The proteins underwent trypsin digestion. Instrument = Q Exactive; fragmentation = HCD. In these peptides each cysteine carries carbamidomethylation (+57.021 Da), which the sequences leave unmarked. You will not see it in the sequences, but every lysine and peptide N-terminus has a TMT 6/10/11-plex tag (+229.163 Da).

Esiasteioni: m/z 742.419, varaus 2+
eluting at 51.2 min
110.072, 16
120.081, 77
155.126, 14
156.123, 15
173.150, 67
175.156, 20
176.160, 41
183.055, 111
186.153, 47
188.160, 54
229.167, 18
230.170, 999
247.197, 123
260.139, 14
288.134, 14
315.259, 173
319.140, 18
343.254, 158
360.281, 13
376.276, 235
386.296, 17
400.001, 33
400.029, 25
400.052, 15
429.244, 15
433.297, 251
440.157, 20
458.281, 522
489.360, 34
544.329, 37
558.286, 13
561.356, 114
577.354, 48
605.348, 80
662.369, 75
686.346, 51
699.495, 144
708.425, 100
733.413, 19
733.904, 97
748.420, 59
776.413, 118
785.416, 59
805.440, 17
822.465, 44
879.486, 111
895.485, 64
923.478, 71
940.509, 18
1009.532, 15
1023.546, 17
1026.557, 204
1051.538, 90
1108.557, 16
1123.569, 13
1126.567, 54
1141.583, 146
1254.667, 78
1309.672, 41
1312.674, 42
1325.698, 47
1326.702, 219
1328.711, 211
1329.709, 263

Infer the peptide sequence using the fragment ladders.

The 2+ precursor at m/z 742.419 corresponds to a neutral mass of 1482.823 Da.

y ladder as read from the C-terminus, with water plus a proton (19.018) as the base:
y1 376.276: +357.258 = K(+229.16)
y2 433.297: +57.021 = G
y3 561.356: +128.059 = Q
y4 708.425: +147.069 = F
y5 822.465: +114.040 = N
y6 879.486: +57.021 = G
y7 1026.557: +147.071 = F
y8 1141.583: +115.026 = D
From the last y ion up to MH+: 342.25 = L/I with the terminal +229.16

b ladder (N-terminus first), start = proton (1.007):
b1 343.254: +342.247 = L/I with the terminal +229.16
b2 458.281: +115.027 = D
b3 605.348: +147.067 = F
b4 662.369: +57.021 = G
b5 776.413: +114.044 = N
b6 923.478: +147.065 = F
b7 1051.538: +128.060 = Q
b8 1108.557: +57.019 = G
End of the b ladder to MH+ - H2O: 357.26 = K(+229.16)

Calculated mass 1482.824 Da; matched peptide LDFGNFQGK. The masses do not tell L from I, so that choice is not read from the ladders.

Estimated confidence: 99%
Peak annotations: immonium F = 120.081; tag ion = 230.170; a1 = 315.259; internal-FGN = 319.140; b1 = 343.254; y1 = 376.276; y2 = 433.297; b2 = 458.281; y3-NH3 = 544.329; y3 = 561.356; a3 = 577.354; b3 = 605.348; b4 = 662.369; y4 = 708.425; precursor-H2O^2 = 733.413; precursor-NH3^2 = 733.904; a5 = 748.420; b5 = 776.413; y5-NH3 = 805.440; y5 = 822.465; y6 = 879.486; a6 = 895.485; b6 = 923.478; y7-NH3 = 1009.532; a7 = 1023.546; y7 = 1026.557; b7 = 1051.538; b8 = 1108.557; y8-H2O = 1123.569; y8 = 1141.583